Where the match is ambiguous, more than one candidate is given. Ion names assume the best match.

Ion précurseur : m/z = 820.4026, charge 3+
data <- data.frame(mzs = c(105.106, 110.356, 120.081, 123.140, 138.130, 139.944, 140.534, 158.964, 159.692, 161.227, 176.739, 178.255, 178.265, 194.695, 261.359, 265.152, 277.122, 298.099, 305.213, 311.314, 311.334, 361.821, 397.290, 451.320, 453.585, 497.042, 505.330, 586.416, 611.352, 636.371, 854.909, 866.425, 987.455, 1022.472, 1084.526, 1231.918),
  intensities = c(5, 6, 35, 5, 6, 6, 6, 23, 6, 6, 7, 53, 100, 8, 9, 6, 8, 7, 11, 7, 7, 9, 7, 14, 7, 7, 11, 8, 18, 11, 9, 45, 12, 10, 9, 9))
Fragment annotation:
120.081,imm F
305.213,whole tag
451.320,y1+
505.330,b2+
611.352,y2+
636.371,b3+
854.909,y11++
866.425,b5+
987.455,y5+
1084.526,b7+
Peptide candidates:
1. [TMTpro]-TVMDDFAQFLDTC[Carbamidomethyl]C[Carbamidomethyl]K[TMTpro], probability 0.99
Theoretical neutral mass: 2458.1828 Da; Error: +1.3 ppm; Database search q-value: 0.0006; From protein: Albumin (Alb, P07724); Residues: 570-584; Precursor neutral mass: 2458.186 Da; Order not shown by the fragments: T1-V2, F6-A7, Q8-L10, D11-C13

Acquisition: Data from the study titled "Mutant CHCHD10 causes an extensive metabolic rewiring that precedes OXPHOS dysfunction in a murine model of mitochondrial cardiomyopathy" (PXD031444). The material is from Mus musculus. Recorded for this sample: material: heart. The digesting enzyme was trypsin. Instrument = Orbitrap Fusion Lumos; fragmentation = HCD.